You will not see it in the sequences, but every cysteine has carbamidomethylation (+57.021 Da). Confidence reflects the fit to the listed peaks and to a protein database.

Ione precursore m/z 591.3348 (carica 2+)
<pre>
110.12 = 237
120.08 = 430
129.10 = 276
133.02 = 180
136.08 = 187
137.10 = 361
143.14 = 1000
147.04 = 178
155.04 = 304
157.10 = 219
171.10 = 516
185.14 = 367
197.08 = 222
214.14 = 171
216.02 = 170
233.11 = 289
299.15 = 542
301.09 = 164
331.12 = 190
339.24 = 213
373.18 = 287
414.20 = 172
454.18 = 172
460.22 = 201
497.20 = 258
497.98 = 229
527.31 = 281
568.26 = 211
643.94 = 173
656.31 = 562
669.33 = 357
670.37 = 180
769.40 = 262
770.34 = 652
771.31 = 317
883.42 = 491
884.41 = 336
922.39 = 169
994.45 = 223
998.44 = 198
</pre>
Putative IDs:
1. AVQLTTNDAIK(+8.01) (0.99)
Modifications: a heavy SILAC label on K11
Chemical formula: C44[13C]6H88N12[15N]2O18
Calculated mass: 1180.6543 Da
Share of listed intensity explained: 51%
Cleavages seen: 8 of 10
Protein's organism: Homo sapiens
Stretches of unproven order: A1-V2, A9-I10
Annotation: 155.04: y1 | 339.24: y3 | 454.18: y4 | 568.26: y5 | 669.33: y6 | 770.34: y7 | 883.42: y8 | 171.10: b2 | 299.15: b3 | 137.10: y1-18 | 994.45: y9-17 | 497.20: y9-18(2+) | 143.14: a2 | 670.37: y6 iso1 | 771.31: y7 iso1 | 884.41: y8 iso1

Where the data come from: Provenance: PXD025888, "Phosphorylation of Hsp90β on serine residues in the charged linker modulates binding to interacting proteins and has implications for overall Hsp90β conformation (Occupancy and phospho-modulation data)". Source species: Homo sapiens. Analysis was carried out on Orbitrap Fusion. Fragment m/z values are accurate only to about 0.5.